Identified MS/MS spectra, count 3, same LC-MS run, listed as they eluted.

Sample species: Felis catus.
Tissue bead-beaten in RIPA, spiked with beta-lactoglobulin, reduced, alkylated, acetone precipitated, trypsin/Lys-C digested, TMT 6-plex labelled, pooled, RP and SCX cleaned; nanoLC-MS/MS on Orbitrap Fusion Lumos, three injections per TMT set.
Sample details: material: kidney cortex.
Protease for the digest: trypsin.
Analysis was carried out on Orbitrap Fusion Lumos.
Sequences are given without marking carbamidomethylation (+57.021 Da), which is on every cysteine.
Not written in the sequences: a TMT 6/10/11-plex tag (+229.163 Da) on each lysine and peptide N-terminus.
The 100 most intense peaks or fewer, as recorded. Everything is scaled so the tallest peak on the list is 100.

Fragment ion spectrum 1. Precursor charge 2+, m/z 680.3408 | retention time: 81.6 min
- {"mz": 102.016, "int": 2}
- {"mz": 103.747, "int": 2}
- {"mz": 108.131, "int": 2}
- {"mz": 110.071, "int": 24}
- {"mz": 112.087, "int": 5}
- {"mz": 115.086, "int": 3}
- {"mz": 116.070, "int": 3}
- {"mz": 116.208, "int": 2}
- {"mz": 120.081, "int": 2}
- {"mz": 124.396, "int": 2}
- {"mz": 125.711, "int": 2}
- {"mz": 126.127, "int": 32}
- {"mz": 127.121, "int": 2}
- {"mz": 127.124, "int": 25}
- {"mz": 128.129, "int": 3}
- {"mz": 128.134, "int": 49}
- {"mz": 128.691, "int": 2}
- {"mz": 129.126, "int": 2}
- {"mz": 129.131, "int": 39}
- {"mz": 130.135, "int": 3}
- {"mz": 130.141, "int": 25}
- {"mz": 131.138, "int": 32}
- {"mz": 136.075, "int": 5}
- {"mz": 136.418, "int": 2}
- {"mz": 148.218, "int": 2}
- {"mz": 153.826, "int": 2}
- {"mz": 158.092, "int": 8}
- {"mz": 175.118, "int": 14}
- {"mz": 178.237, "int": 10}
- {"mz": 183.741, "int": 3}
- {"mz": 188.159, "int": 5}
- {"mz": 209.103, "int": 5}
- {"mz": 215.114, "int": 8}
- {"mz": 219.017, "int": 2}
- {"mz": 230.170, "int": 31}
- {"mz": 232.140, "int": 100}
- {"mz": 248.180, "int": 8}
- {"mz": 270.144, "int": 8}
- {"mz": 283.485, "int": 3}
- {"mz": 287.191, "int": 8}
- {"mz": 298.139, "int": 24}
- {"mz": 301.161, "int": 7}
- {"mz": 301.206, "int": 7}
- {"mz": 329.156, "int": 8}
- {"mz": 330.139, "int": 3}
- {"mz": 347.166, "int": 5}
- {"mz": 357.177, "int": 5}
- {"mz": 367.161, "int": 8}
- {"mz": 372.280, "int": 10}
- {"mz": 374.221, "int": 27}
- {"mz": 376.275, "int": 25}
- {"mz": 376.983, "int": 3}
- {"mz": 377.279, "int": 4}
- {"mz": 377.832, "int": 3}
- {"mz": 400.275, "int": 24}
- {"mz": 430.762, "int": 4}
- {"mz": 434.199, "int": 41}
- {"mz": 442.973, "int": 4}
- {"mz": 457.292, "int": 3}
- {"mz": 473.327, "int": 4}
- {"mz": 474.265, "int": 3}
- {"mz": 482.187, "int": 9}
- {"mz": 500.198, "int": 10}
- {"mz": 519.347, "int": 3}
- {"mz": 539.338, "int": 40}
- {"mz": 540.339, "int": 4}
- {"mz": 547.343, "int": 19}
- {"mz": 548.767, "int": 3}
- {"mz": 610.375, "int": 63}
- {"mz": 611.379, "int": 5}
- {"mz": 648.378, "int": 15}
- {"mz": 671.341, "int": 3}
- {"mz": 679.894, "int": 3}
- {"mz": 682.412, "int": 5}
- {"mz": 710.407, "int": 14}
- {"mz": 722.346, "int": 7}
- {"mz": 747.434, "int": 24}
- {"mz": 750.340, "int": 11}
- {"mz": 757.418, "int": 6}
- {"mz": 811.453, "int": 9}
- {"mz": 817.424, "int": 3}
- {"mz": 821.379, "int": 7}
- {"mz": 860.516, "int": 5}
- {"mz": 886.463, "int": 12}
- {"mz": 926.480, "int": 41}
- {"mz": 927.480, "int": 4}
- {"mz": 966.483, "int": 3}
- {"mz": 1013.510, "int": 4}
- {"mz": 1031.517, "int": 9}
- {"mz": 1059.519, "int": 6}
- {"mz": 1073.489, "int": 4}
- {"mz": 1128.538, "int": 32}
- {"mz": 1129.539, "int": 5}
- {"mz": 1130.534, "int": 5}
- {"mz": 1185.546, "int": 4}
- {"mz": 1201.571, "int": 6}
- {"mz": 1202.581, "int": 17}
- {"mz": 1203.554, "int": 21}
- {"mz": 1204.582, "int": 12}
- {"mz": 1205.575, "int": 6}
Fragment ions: {"175.118": "y1 +R", "232.140": "y2 +G", "347.166": "y3 +N[+0.9840]", "434.199": "y4 +S", "1073.489": "y9", "287.191": "b1 +G", "400.275": "b2 +L", "547.343": "b3 +F", "710.407": "b4 +Y", "811.453": "b5 +T", "926.480": "b6 +D", "1013.510": "b7 +S", "1128.538": "b8 +N[+0.9840]", "158.092": "y1-NH3", "215.114": "y2-NH3", "329.156": "y3-H2O", "330.139": "y3-NH3", "372.280": "a2", "519.347": "a3", "682.412": "a4", "112.087": "imm. R-NH3", "120.081": "imm. F", "136.075": "imm. Y", "230.170": "intact tag", "126.127": "reporter", "127.121": "reporter", "127.124": "reporter", "128.129": "reporter", "128.134": "reporter", "129.126": "reporter", "129.131": "reporter", "130.135": "reporter", "130.141": "reporter", "131.138": "reporter", "927.480": "b6 isotope", "1129.539": "b8 isotope", "1130.534": "b8 2nd isotope"}
Suggested sequence: GLFYTDSN[+0.9840]GR, 0.99

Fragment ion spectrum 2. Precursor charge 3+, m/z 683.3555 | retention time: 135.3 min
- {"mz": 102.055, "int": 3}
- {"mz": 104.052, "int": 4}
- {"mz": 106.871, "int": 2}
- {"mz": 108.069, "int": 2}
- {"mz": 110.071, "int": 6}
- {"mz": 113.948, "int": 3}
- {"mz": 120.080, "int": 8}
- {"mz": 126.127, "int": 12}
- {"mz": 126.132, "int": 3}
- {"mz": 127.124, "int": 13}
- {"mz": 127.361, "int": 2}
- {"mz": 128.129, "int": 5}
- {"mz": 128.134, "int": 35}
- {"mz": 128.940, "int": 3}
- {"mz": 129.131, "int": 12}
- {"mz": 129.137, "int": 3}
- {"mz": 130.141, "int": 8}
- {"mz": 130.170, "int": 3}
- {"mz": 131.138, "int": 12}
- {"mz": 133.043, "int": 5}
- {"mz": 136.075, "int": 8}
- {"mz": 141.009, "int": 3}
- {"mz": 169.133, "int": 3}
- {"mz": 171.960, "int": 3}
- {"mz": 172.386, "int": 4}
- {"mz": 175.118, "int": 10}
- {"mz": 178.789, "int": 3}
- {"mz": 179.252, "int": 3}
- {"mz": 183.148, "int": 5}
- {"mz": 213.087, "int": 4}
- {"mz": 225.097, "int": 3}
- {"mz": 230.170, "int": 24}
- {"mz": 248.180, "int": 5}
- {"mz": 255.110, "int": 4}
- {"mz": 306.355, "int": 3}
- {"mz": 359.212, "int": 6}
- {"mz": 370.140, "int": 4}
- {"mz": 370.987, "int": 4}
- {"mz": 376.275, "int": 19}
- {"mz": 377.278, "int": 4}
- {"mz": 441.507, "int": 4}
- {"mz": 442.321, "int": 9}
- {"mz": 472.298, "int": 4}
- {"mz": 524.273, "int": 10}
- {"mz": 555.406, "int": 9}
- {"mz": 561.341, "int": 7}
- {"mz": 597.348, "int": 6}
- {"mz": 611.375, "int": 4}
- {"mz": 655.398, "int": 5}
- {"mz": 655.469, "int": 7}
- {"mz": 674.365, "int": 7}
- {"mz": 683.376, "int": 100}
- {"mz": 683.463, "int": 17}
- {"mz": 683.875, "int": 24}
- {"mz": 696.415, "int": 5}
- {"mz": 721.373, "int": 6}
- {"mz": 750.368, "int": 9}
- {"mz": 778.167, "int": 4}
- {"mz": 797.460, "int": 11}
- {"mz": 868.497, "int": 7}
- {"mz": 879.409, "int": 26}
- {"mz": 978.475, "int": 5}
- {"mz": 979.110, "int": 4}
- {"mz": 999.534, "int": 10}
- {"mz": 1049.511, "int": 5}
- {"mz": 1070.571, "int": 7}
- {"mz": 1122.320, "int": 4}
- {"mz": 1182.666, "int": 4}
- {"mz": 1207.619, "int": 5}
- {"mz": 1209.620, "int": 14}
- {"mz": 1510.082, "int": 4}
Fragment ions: {"175.118": "y1 +R", "597.348": "y5", "696.415": "y6 +V", "797.460": "y7 +T", "868.497": "y8 +A", "999.534": "y9 +M", "1070.571": "y10 +A", "524.273": "b2 +YM", "750.368": "b4 +PE", "879.409": "b5 +Q[+0.9840]", "978.475": "b6 +V", "1049.511": "b7 +A", "102.055": "imm. E", "104.052": "imm. M", "110.071": "imm. H", "136.075": "imm. Y", "230.170": "intact tag", "126.127": "reporter", "126.132": "reporter", "127.124": "reporter", "128.129": "reporter", "128.134": "reporter", "129.131": "reporter", "129.137": "reporter", "130.141": "reporter", "131.138": "reporter"}
Suggested sequence: YMPEQ[+0.9840]VAMATVTALHR, 0.99

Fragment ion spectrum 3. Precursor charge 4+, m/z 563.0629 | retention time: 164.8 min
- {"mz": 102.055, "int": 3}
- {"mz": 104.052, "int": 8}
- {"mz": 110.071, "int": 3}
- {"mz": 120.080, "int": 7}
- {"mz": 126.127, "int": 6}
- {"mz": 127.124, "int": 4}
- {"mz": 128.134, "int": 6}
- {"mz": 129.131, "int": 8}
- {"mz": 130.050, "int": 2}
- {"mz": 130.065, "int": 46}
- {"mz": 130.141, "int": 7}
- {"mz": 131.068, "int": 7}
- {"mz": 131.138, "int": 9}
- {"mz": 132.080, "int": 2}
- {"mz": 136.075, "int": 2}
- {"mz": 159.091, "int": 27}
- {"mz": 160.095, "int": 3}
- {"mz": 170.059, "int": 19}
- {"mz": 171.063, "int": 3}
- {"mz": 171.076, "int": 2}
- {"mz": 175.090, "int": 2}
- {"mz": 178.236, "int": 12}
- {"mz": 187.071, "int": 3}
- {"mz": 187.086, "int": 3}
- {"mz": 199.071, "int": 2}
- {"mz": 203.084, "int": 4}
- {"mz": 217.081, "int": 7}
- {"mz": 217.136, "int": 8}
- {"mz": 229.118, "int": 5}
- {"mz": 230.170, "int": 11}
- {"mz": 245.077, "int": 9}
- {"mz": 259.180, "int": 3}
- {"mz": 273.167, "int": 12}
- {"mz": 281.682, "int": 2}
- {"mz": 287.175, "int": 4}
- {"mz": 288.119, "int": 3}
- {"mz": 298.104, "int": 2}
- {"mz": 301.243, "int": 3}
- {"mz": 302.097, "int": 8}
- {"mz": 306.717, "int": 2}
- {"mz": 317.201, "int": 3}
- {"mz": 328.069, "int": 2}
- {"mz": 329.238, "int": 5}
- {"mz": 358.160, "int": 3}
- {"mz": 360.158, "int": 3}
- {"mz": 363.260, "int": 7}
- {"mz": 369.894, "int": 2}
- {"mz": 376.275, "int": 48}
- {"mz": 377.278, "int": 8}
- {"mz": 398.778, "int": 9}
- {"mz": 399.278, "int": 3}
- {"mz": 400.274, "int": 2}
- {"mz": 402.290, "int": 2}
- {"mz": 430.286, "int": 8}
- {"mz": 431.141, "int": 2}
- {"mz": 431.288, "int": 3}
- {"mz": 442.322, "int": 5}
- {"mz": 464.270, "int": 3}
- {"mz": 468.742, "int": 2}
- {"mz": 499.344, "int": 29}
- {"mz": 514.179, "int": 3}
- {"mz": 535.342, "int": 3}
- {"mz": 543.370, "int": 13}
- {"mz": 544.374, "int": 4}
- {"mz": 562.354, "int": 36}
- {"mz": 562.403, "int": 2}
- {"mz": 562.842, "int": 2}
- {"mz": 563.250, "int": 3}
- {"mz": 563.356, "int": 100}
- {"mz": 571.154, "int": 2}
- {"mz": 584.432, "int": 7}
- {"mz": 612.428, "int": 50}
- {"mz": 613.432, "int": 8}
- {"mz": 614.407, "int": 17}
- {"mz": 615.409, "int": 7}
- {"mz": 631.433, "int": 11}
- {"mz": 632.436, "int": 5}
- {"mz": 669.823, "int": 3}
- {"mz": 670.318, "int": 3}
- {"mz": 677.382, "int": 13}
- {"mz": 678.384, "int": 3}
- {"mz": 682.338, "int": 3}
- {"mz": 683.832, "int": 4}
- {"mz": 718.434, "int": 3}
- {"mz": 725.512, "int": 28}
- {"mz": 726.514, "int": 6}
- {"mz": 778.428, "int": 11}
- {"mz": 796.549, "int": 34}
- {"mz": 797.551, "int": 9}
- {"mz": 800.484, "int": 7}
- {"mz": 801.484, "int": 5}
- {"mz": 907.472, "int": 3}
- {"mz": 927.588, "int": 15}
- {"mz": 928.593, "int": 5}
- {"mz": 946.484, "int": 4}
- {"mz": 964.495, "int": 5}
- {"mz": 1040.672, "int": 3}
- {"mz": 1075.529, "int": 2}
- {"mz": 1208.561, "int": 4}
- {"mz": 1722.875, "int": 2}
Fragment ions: {"376.275": "y1 +K", "281.682": "y2^2+ +W", "677.382": "y3 +D", "778.428": "y4 +T", "907.472": "y5 +E", "964.495": "y6 +G", "1208.561": "y8 +DE", "329.238": "b1 +V", "442.322": "b2 +L", "499.344": "b3 +G", "612.428": "b4 +I", "725.512": "b5 +L", "796.549": "b6 +A", "927.588": "b7 +M", "1040.672": "b8 +I", "273.167": "y2-NH3^2+", "946.484": "y6-H2O", "1075.529": "y7-H2O", "301.243": "a1", "584.432": "a4", "175.090": "internal AM-CO", "187.071": "internal EG", "199.071": "internal TD-H2O", "203.084": "internal AM", "217.081": "internal TD", "229.118": "internal ID", "245.077": "internal DE", "288.119": "internal GET", "302.097": "internal DEG", "358.160": "internal IDE", "360.158": "internal MID", "431.141": "internal DEGE", "102.055": "imm. E", "104.052": "imm. M", "159.091": "imm. W", "230.170": "intact tag", "126.127": "reporter", "127.124": "reporter", "128.134": "reporter", "129.131": "reporter", "130.141": "reporter", "131.138": "reporter", "160.095": "imm. W isotope", "377.278": "y1 isotope", "613.432": "b4 isotope", "678.384": "y3 isotope", "726.514": "b5 isotope", "797.551": "b6 isotope", "928.593": "b7 isotope"}
Suggested sequence: VLGILAMIDEGETDWK at M+1, 0.99